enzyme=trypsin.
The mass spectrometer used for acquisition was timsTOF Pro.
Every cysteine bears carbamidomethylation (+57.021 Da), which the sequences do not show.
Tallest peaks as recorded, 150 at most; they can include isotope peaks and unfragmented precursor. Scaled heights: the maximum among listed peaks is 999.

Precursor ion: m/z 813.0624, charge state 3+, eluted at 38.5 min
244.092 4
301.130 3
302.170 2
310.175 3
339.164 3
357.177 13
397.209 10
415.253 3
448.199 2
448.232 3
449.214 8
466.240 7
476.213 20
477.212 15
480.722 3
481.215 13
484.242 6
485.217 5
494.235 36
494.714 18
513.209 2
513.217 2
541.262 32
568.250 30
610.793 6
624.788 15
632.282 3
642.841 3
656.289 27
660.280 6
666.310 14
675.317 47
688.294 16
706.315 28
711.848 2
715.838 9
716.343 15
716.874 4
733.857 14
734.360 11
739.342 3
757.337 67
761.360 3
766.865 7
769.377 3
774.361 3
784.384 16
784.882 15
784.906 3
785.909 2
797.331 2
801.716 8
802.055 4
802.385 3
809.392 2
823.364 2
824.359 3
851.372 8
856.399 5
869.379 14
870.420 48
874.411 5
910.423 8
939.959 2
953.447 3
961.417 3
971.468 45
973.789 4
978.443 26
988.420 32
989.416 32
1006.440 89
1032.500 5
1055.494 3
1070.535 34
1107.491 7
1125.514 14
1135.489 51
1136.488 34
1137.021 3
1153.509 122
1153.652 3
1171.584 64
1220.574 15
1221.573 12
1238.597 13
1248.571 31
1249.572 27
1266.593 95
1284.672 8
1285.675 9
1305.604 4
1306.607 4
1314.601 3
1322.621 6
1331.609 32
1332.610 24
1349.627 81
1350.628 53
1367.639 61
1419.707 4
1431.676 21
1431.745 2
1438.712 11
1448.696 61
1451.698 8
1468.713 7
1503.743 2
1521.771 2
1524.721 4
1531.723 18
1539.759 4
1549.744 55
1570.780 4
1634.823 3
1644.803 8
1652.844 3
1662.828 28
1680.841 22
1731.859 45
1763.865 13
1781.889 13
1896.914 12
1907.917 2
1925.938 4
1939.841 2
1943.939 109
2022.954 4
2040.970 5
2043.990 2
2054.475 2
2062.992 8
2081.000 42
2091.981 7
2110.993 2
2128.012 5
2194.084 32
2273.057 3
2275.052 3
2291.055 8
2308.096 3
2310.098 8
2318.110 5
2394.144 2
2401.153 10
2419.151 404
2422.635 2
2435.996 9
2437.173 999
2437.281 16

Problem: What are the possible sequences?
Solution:
- QDIHPDYHFITVTLTDGSSYK | almost certain

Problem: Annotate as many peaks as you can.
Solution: 2437.173 -> parent, 1153.509 -> b9, 1943.939 -> y17, 1266.593 -> b10, 1006.440 -> b8, 1349.627 -> b11-H2O, 757.337 -> y7, 1171.584 -> y11, 1367.639 -> b11, 1448.696 -> b12-H2O, 1549.744 -> b13-H2O, 1350.628 -> b11-H2O isotope, 1135.489 -> b9-H2O, 870.420 -> y8, 675.317 -> b11-H2O(2+), 971.468 -> y9, 1731.859 -> y15, 2081.000 -> y18, 494.235 -> b4, 1136.488 -> b9-H2O isotope, 1070.535 -> y10, 2194.084 -> y19, 541.262 -> y5, 988.420 -> b8-H2O, 989.416 -> b8-H2O isotope, 1248.571 -> b10-H2O, 568.250 -> b9-H2O(2+), 1662.828 -> b14-H2O, 706.315 -> b6, 1249.572 -> b10-H2O isotope, 656.289 -> y6, 978.443 -> a8, 1680.841 -> b14, 494.714 -> b8-H2O(2+), 784.384 -> b13(2+), 624.788 -> b10-H2O(2+), 784.882 -> b13(2+) isotope, 1125.514 -> a9, 869.379 -> b7, 733.857 -> b12(2+), 1238.597 -> a10, 1781.889 -> b15, 1763.865 -> b15-H2O, 357.177 -> b3, 1896.914 -> b16, 734.360 -> b12(2+) isotope, 397.209 -> y3, 1285.675 -> y12 isotope, 2062.992 -> y18-H2O, 851.372 -> b7-H2O, 1284.672 -> y12, 2291.055 -> b20, 466.240 -> a4, 660.280 -> internal-PDYHF, 484.242 -> y4, 2040.970 -> b18, 2128.012 -> b19, 1925.938 -> y17-H2O, 244.092 -> b2, 2022.954 -> b18-H2O, 301.130 -> internal-YH, 784.906 -> y14(2+), 310.175 -> y2, 2273.057 -> b20-H2O, 1055.494 -> b19-H2O(2+), 1652.844 -> a14, 339.164 -> b3-H2O, 642.841 -> y12(2+), 415.253 -> internal-ITVT, 1137.021 -> b20-H2O(2+), 448.199 -> internal-YHF, 513.209 -> internal-HPDY, 302.170 -> internal-TVT, 1431.745 -> y13, 939.959 -> b16-H2O(2+)

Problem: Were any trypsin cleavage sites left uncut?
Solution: None present.

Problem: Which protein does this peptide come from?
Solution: Large ribosomal subunit protein bL31 (rpmE, B8H4M5), residues 3 to 23.

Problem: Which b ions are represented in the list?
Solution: b2, b3, b4, b6, b7, b8, b9, b10, b11, b12, b13, b14, b15, b16, b18, b19 and b20.